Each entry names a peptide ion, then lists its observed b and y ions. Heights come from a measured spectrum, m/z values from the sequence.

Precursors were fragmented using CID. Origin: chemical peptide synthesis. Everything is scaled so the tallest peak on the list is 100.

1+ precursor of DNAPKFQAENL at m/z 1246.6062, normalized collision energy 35
946.499	100 y8
1131.579	91 y10
1115.512	27 b10
1017.536	23 y9
1001.469	22 b9
673.330	15 b6
801.389	14 b7
872.426	9 b8
849.446	5 y7
721.352	4 y6
526.262	2 b5
574.283	1 y5

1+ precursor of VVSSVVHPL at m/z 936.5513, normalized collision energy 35
708.404	100 b7
366.214	9 y3
571.345	9 b6
472.277	7 b5
465.282	4 y4
564.350	4 y5
805.457	4 b8
738.414	3 y7
373.208	2 b4
651.382	2 y6

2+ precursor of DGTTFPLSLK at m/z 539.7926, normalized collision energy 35
522.219	100 b5
557.366	45 y5
704.434	45 y6
805.482	45 y7
453.768	15 y8++
274.103	10 b3
375.151	5 b4

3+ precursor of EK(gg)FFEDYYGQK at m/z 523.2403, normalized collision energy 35
495.256	100 y4
773.346	63 y6
332.193	53 y3
658.320	33 y5
387.177	30 y6++
451.698	17 y7++
537.232	17 b7++
329.663	16 y5++
398.187	16 b5++
618.764	15 b8++
333.666	9 b4++
598.767	9 y9++
795.367	9 b5
455.701	8 b6++
248.132	7 y4++
902.389	7 y7
910.394	7 b6
372.188	5 b2
666.325	5 b4
647.275	4 b9++
711.304	4 b10++
1073.457	3 b7
275.171	2 y2
260.132	1 b3++
719.836	1 y10++

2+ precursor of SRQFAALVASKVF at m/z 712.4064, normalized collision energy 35
629.867	100 b12++
873.494	25 b8
1031.563	25 b10
944.531	24 b9
774.426	11 b7
1159.658	8 b11
661.342	7 b6
472.769	5 b9++
551.319	5 y5
580.333	5 b11++
437.251	4 b8++
650.387	4 y6
516.285	3 b10++
265.155	2 y2
387.716	2 b7++
480.282	2 y4
590.305	2 b5
590.840	2 y11++
668.890	2 y12++
393.250	1 y3
519.267	1 b4

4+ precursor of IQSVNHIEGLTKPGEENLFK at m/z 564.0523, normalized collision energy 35
671.353	100 y18+++
709.394	13 b13++
714.039	10 y19+++
731.383	7 y13++
546.296	5 b10++
642.342	5 y17+++
703.032	5 b19+++
242.150	4 b2
531.285	3 y9++
609.320	3 y16+++
467.237	2 y8++
666.862	2 y12++
933.468	2 y8

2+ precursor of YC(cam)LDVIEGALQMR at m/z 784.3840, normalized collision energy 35
675.361	100 y6
917.487	97 y8
804.403	89 y7
651.281	45 b5
547.302	44 y4
764.365	43 b6
1244.667	39 y11
1131.583	38 y10
434.218	32 y3
893.407	32 b7
1021.466	25 b9
1016.556	21 y9
1134.550	21 b10
552.212	20 b4
324.101	19 b2
618.339	17 y5
306.159	16 y2
1262.609	16 b11
950.429	14 b8
437.185	10 b3
622.837	10 y11++
1393.649	9 b12
702.852	8 y12++
459.247	4 y8++
566.295	4 y10++
338.184	2 y6++
402.705	2 y7++

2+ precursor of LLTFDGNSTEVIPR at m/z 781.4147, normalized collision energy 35
272.172	100 y2
1290.658	93 b12
385.256	84 y3
668.331	78 y12++
972.511	67 y9
1087.538	56 y10
1177.573	51 b11
801.446	44 y7
1234.606	31 y11
484.324	27 y4
590.318	24 b5
613.367	24 y5
714.414	24 y6
1335.654	24 y12
761.383	16 b7
915.489	15 y8
328.223	11 b3
724.873	11 y13++
1078.505	11 b10
1387.710	9 b13
617.807	7 y11++
848.415	7 b8
227.175	4 b2
647.340	4 b6
949.463	4 b9
475.292	2 b4

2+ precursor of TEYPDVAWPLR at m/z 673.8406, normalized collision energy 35
558.795	100 y9++
953.520	95 y8
385.256	42 y3
571.335	29 y4
962.425	28 b8
1116.584	28 y9
394.161	27 b3
642.372	23 y5
231.098	21 b2
776.346	16 b7
705.309	13 b6
477.264	9 y8++
741.441	4 y6
856.468	4 y7
1172.562	2 b10
491.214	1 b4
606.241	1 b5

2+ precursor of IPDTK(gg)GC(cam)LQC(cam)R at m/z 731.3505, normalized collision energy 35
674.808	100 y10++
793.344	31 y6
568.769	15 y8++
669.357	12 b5
626.282	9 y9++
463.208	8 y3
1251.557	8 y9
1035.482	7 y7
1136.530	7 y8
335.150	6 y2
576.292	6 y4
518.245	4 y7++
886.409	4 b7
999.493	4 b8
1127.551	3 b9
326.171	2 b3
427.219	2 b4
736.323	2 y5
1348.610	2 y10
644.295	1 b10++
1287.582	1 b10

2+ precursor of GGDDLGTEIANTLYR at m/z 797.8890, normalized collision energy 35
737.394	100 y6
1137.590	83 y10
850.478	68 y7
666.357	59 y5
979.521	47 y8
858.384	36 b9
1080.568	29 y9
929.421	28 b10
552.314	24 y4
745.300	24 b8
458.188	23 b5
338.182	22 y2
451.266	15 y3
616.257	15 b7
1257.596	14 b13
1043.464	10 b11
345.104	7 b4
625.841	7 y11++
1144.512	7 b12
1250.674	7 y11
1420.659	7 b14
515.210	6 b6
683.354	6 y12++
569.299	2 y10++
769.378	2 y14++
740.868	1 y13++